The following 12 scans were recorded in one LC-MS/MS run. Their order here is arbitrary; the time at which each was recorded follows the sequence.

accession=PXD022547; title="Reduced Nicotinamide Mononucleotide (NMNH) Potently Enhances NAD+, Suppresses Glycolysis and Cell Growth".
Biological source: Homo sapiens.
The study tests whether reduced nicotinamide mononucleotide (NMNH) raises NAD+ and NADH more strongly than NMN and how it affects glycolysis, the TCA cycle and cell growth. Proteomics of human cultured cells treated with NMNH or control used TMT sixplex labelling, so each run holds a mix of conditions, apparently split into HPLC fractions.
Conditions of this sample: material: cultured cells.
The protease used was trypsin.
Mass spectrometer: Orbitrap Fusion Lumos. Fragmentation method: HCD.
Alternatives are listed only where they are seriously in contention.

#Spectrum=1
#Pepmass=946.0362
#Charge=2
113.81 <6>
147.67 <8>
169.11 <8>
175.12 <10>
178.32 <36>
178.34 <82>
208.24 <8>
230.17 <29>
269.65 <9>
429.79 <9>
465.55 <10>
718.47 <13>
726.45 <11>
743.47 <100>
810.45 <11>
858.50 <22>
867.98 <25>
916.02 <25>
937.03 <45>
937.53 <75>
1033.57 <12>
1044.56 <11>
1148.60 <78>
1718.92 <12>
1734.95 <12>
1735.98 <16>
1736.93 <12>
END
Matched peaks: y(1) 175.12, cleaved tag 230.17, b(2) 718.47, y(4)-NH3 726.45, y(4) 743.47, b(8)²⁺ 810.45, y(5) 858.50, parent-H2O²⁺ 937.03, parent-H2O²⁺ isotope 937.53, b(5) 1033.57, y(7) 1044.56, b(6) 1148.60
Peptide call: (tmt)-MK(tmt)EGEN(deam)NK(tmt)PR, probability 99%
Elution time: 24.7 minutes

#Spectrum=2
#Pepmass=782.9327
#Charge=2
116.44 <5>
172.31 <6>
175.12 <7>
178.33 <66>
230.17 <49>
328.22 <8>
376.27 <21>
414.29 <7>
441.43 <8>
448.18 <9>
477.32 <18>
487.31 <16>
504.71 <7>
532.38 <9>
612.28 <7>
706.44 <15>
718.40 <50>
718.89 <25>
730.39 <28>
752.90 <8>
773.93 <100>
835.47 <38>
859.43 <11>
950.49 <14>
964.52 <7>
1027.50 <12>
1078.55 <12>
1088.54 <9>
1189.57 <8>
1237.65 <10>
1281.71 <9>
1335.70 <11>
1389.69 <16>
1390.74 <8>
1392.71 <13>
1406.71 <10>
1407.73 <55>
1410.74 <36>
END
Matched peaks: cleaved tag 230.17, y(1) 376.27, y(2) 477.32, b(2) 487.31, y(4) 706.44, y(8)²⁺ 718.40, b(4) 730.39, parent-H2O²⁺ 773.93, y(5) 835.47, b(5) 859.43, y(6) 950.49, y(7) 1078.55, b(7) 1088.54, b(8) 1189.57
Peptide call: EK(tmt)QDETQTK(tmt), probability 99%
Elution time: 18.4 minutes

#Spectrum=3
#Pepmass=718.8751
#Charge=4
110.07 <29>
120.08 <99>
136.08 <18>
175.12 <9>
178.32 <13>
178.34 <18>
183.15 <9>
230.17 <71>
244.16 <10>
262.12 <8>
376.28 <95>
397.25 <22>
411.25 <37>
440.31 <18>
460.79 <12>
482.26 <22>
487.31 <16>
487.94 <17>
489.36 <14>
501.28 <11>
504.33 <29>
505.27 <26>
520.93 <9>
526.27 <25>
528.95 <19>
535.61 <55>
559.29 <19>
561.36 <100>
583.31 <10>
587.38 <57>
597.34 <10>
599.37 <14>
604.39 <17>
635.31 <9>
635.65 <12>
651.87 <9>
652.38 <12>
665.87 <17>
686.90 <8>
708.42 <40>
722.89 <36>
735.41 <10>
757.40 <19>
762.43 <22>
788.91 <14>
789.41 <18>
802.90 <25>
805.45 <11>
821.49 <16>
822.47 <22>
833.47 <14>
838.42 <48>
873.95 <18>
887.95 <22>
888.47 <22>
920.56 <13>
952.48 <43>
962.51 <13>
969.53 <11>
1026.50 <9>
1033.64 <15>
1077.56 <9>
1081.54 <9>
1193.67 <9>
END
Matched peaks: H immonium 110.07, F immonium 120.08, cleaved tag 230.17, y(2)-NH3²⁺ 244.16, int(FN) 262.12, y(1) 376.28, b(5)²⁺ 411.25, b(2) 440.31, b(6)²⁺ 460.79, b(10)³⁺ 482.26, y(2)-NH3 487.31, y(2) 504.33, b(11)³⁺ 535.61, b(12)³⁺ 559.29, y(3) 561.36, b(3) 587.38, b(8)²⁺ 597.34, b(14)³⁺ 635.31, b(14)³⁺ isotope 635.65, b(9)²⁺ 665.87, y(4) 708.42, b(10)²⁺ 722.89, b(11)²⁺ 802.90, y(5)-NH3 805.45, b(5) 821.49, y(5) 822.47, b(12)²⁺ 838.42, b(13)²⁺ 887.95, b(6) 920.56, b(14)²⁺ 952.48, y(6) 969.53, y(15)²⁺ 1026.50, b(7) 1033.64, y(7)-NH3 1081.54, b(8) 1193.67
Peptide call: (tmt)-PLFPHVLC(cam)HNC(cam)AVEFNFGQK(tmt), probability 99%
Elution time: 70.4 minutes

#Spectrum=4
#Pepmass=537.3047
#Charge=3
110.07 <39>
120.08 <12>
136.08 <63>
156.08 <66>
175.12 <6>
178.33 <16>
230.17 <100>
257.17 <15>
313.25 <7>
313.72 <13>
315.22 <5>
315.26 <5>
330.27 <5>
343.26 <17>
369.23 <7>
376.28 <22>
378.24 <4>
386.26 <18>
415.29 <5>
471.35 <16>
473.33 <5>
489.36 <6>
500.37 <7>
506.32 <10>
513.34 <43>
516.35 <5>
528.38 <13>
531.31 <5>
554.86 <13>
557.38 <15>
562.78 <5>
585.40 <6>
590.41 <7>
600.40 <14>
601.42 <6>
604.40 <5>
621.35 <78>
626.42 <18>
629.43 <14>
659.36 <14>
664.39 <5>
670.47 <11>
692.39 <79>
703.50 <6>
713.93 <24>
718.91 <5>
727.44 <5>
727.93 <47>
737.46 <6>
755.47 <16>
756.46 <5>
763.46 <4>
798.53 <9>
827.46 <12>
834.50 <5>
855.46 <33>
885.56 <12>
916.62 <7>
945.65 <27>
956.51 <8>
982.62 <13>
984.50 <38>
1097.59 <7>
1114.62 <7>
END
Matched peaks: H immonium 110.07, Y immonium 136.08, y(1) 156.08, cleaved tag 230.17, y(2)²⁺ 257.17, y(3)²⁺ 313.72, a(1) 315.26, b(1) 343.26, y(4)-H2O²⁺ 369.23, y(4)²⁺ 378.24, int(LK(tmt)) 471.35, b(2) 506.32, y(2) 513.34, parent-H2O³⁺ 531.31, int(ELK(tmt)) 600.40, b(3) 621.35, y(3) 626.42, a(4) 664.39, b(4) 692.39, b(8)-H2O²⁺ 718.91, b(8)²⁺ 727.93, y(4)-H2O 737.46, y(4) 755.47, int(YELK(tmt)) 763.46, a(5) 827.46, b(5) 855.46, a(6) 956.51, b(6) 984.50, b(7) 1097.59
Peptide call: (tmt)-LYDAYELK(tmt)H, probability 99%
Elution time: 50.9 minutes

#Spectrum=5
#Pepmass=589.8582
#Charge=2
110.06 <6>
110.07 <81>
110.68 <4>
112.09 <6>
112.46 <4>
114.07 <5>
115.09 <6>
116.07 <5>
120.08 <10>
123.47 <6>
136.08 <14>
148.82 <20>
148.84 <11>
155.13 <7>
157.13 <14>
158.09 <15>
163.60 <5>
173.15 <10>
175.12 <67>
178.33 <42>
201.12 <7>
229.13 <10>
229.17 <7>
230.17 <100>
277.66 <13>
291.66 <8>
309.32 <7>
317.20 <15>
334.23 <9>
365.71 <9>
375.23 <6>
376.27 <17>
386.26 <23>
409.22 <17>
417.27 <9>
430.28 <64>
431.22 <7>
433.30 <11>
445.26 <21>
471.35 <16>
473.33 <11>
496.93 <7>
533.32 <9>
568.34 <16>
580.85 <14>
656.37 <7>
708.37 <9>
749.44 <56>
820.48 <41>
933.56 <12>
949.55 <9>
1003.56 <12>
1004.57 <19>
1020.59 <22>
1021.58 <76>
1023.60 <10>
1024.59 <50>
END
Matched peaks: R-NH3 immonium 112.09, Y immonium 136.08, y(1)-NH3 158.09, y(1) 175.12, y(2)-NH3 229.13, cleaved tag 230.17, b(4)²⁺ 375.23, y(4) 430.28, b(2) 471.35, y(7)²⁺ 533.32, parent-H2O²⁺ 580.85, y(6) 708.37, b(4) 749.44, b(5) 820.48, b(6) 933.56
Peptide call: IK(tmt)YDAIAR, probability 98%
Elution time: 27.4 minutes

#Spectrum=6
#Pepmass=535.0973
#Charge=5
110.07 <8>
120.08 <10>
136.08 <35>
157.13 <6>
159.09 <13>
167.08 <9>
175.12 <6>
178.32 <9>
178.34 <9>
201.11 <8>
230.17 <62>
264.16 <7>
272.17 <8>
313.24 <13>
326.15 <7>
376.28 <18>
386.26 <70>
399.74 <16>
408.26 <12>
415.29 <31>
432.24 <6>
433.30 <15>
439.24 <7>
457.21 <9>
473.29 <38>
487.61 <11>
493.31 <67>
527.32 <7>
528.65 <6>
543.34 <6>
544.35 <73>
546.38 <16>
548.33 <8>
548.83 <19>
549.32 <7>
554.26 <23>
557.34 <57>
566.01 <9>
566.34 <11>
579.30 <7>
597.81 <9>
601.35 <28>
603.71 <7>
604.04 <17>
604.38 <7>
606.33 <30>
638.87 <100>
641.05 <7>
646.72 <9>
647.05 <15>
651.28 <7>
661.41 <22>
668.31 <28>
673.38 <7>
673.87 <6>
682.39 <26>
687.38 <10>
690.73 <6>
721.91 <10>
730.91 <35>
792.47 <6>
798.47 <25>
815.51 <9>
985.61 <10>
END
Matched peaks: Y immonium 136.08, W immonium 159.09, y(1) 175.12, cleaved tag 230.17, b(2)-NH3²⁺ 264.16, y(2) 272.17, int(PPM) 326.15, y(4)²⁺ 408.26, int(PPMI) 439.24, int(PMID) 457.21, y(10)³⁺ 487.61, y(6)²⁺ 493.31, b(2)-NH3 527.32, b(2) 544.35, y(7)-NH3²⁺ 548.83, int(PPMID) 554.26, y(7)²⁺ 557.34, b(8)-NH3²⁺ 597.81, b(8)²⁺ 606.33, y(8)²⁺ 638.87, int(PPMIDN) 668.31, y(9)-H2O²⁺ 673.38, y(9)-NH3²⁺ 673.87, y(9)²⁺ 682.39, y(10)-H2O²⁺ 721.91, y(10)²⁺ 730.91, y(4) 815.51, y(6) 985.61
Peptide call: WK(tmt)PPMIDNPSYQGIWK(tmt)PR, probability 99%
Elution time: 64.2 minutes

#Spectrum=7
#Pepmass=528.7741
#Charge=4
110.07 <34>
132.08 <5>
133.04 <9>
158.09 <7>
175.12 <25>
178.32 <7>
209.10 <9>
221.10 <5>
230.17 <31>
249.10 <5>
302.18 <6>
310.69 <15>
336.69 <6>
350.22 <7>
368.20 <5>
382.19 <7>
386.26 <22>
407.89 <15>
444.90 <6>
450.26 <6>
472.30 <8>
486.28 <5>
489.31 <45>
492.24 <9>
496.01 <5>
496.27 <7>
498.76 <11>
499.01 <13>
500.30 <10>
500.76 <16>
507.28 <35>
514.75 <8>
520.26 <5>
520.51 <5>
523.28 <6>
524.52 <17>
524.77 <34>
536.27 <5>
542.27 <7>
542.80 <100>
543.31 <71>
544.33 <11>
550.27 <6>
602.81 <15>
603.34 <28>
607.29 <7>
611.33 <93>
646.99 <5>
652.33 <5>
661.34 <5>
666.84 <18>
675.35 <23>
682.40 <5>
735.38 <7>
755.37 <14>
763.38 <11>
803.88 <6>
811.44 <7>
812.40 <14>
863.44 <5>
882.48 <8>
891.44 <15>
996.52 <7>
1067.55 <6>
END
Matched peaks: H immonium 110.07, C(cam) immonium 133.04, y(1)-NH3 158.09, y(1) 175.12, int(HA) 209.10, cleaved tag 230.17, b(3)²⁺ 302.18, y(6)²⁺ 350.22, b(4)²⁺ 382.19, y(11)³⁺ 407.89, y(8)²⁺ 450.26, b(2) 489.31, y(15)⁴⁺ 496.01, y(15)⁴⁺ isotope 496.27, y(9)²⁺ 507.28, b(6)²⁺ 514.75, parent-NH3⁴⁺ 524.52, parent-NH3⁴⁺ isotope 524.77, y(10)²⁺ 542.80, b(7)²⁺ 550.27, y(11)-NH3²⁺ 602.81, b(3) 603.34, b(8)²⁺ 607.29, y(11)²⁺ 611.33, y(12)-NH3²⁺ 666.84, y(12)²⁺ 675.35, y(6)-NH3 682.40, a(4) 735.38, y(13)²⁺ 755.37, b(4) 763.38, y(14)-NH3²⁺ 803.88, y(7)-NH3 811.44, y(14)²⁺ 812.40, a(5) 863.44, y(8)-NH3 882.48, b(5) 891.44, y(9)-NH3 996.52
Peptide call: MK(tmt)NC(cam)QHANAERPTVAR, probability 99%
Elution time: 17.5 minutes

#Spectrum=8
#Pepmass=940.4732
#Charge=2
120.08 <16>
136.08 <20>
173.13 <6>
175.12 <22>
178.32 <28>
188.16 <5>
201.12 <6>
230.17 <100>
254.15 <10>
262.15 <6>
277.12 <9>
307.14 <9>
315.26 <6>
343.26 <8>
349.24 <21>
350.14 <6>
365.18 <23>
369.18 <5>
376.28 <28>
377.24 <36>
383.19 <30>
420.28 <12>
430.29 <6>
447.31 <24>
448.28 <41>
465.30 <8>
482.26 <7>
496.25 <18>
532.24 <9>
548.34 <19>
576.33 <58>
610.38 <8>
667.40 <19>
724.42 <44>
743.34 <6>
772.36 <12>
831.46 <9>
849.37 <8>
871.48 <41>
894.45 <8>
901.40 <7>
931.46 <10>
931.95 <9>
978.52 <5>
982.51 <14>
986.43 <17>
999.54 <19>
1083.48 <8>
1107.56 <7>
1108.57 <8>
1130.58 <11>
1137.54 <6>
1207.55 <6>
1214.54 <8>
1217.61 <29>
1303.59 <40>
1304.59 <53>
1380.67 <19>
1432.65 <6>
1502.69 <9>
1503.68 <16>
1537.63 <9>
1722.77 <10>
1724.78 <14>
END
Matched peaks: F immonium 120.08, Y immonium 136.08, cleaved tag 230.17, y(1) 376.28, b(4)-H2O 383.19, y(2)-NH3 430.29, y(2) 447.31, b(5)-H2O 482.26, y(3) 610.38, y(4) 667.40, y(5) 724.42, y(6) 871.48, parent-H2O²⁺ 931.46, parent-NH3²⁺ 931.95, y(7)-NH3 982.51, y(7) 999.54, y(8) 1130.58, y(9) 1217.61, y(10) 1380.67
Peptide call: EGITVYSMQFGGYAK(tmt), probability 99%
Elution time: 69.9 minutes

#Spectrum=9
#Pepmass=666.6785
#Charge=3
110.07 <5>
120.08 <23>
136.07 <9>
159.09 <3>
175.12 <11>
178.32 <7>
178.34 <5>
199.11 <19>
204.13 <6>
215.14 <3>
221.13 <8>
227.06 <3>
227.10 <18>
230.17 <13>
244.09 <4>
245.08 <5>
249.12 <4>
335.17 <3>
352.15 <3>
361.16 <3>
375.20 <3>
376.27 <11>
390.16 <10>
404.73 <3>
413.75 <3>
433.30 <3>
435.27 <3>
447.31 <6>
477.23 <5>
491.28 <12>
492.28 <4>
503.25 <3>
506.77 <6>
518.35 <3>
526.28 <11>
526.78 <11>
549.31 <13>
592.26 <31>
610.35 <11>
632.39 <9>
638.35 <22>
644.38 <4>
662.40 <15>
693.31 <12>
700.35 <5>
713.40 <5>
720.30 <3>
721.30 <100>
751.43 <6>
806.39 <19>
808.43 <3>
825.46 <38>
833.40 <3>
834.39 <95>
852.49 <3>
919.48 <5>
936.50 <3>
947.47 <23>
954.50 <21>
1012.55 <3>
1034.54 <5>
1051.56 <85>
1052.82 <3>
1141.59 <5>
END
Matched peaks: F immonium 120.08, Y immonium 136.07, y(1) 175.12, int(PE-CO) 199.11, int(DE-H2O) 227.06, int(PE) 227.10, cleaved tag 230.17, int(DE) 245.08, int(LNF) 375.20, int(PEY) 390.16, y(3) 435.27, b(2) 477.23, int(IPEY) 503.25, y(8)²⁺ 526.28, y(8)²⁺ isotope 526.78, y(4) 549.31, b(3) 592.26, y(5) 662.40, a(4) 693.31, b(4) 721.30, a(5) 806.39, y(6)-NH3 808.43, y(6) 825.46, b(5) 834.39, b(6) 947.47, y(7) 954.50, y(8)-NH3 1034.54, y(8) 1051.56
Peptide call: (tmt)-SC(cam)DELIPEYLNFIR, probability 99%
Elution time: 93.5 minutes

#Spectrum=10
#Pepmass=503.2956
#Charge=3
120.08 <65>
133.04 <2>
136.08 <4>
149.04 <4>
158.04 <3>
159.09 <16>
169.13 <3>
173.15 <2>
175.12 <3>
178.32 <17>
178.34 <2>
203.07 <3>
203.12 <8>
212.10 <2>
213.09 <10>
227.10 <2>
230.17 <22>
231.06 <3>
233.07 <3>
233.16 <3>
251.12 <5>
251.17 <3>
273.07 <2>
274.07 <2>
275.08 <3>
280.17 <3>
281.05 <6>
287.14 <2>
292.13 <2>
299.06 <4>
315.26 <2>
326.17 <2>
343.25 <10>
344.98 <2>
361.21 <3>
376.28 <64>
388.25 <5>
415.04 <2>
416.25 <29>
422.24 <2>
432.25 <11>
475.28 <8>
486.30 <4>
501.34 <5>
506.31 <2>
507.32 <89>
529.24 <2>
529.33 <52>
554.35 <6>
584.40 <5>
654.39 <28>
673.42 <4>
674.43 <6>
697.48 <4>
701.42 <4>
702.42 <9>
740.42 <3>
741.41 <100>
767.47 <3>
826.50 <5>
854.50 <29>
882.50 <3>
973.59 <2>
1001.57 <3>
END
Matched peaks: F immonium 120.08, W immonium 159.09, int(PD) 213.09, cleaved tag 230.17, int(IPD) 326.17, y(1) 376.28, a(1) 388.25, b(1) 416.25, a(2) 501.34, y(2) 507.32, b(2) 529.33, y(3) 654.39, b(4) 741.41, y(4) 767.47, a(5) 826.50, b(5) 854.50, y(5) 882.50, b(6) 1001.57
Peptide call: (tmt)-WIPDLFMK(tmt), probability 99%
Elution time: 96.3 minutes

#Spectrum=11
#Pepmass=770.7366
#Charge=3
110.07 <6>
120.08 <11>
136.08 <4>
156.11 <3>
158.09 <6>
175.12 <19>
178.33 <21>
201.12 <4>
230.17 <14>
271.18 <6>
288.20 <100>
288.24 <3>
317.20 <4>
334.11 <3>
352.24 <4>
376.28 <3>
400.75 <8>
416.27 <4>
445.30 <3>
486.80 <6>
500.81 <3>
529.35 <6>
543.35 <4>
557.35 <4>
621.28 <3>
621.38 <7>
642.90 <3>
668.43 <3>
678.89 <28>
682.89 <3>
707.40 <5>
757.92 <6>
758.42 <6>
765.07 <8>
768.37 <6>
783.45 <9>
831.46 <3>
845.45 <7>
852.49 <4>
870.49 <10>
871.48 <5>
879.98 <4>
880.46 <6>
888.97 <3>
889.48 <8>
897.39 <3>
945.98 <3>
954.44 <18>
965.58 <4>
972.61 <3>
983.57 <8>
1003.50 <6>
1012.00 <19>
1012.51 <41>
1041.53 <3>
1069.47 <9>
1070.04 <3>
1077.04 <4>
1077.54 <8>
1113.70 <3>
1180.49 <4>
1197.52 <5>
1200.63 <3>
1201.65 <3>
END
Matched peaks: F immonium 120.08, y(1)-NH3 158.09, y(1) 175.12, int(SL) 201.12, cleaved tag 230.17, y(2)-NH3 271.18, y(2) 288.20, b(1) 317.20, int(SMD) 334.11, b(5)²⁺ 400.75, b(2) 416.27, b(7)²⁺ 500.81, b(3) 529.35, b(8)²⁺ 557.35, b(9)²⁺ 621.38, b(4)-NH3 668.43, b(10)²⁺ 678.89, b(11)²⁺ 707.40, parent-NH3³⁺ 765.07, y(6) 768.37, b(5)-NH3 783.45, b(13)²⁺ 845.45, b(6)-NH3 870.49, b(14)-H2O²⁺ 879.98, b(14)-NH3²⁺ 880.46, b(14)²⁺ 888.97, b(15)-NH3²⁺ 945.98, y(8) 954.44, b(7)-NH3 983.57, b(16)-NH3²⁺ 1003.50, b(16)²⁺ 1012.00, b(16)²⁺ isotope 1012.51, y(9) 1069.47, b(8) 1113.70, y(10)-NH3 1180.49, y(10) 1197.52
Peptide call: (tmt)-SVIRDSLLQDGEFSMDLR, probability 99%
Elution time: 75.0 minutes

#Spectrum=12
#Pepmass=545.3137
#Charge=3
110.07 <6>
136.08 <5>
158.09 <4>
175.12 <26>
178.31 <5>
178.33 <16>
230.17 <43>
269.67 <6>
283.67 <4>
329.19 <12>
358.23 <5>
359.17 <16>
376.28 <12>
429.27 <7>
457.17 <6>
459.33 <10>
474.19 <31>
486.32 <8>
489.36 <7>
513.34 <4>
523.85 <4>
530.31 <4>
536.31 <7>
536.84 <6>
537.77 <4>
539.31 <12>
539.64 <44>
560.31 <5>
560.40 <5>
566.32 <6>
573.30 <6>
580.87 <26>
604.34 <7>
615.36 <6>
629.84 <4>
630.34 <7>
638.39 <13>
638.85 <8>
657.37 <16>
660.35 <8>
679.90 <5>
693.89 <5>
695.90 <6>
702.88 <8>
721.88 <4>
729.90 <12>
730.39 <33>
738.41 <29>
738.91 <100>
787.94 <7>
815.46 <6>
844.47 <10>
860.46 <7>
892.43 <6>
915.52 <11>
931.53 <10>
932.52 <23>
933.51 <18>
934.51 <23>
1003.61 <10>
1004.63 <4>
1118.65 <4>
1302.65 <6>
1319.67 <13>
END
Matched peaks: cleaved tag 230.17, b(3) 359.17, y(1) 376.28, b(4)-NH3 457.17, y(4)²⁺ 459.33, b(4) 474.19, y(2) 489.36, y(5)²⁺ 523.85, b(7)²⁺ 537.77, parent-H2O³⁺ 539.31, parent-NH3³⁺ 539.64, y(3) 560.40, b(8)²⁺ 573.30, y(6)²⁺ 580.87, b(9)²⁺ 629.84, y(7)²⁺ 638.39, y(8)²⁺ 695.90
Peptide call: RSDDNEK(tmt)ALK(tmt), probability 99%
Elution time: 22.0 minutes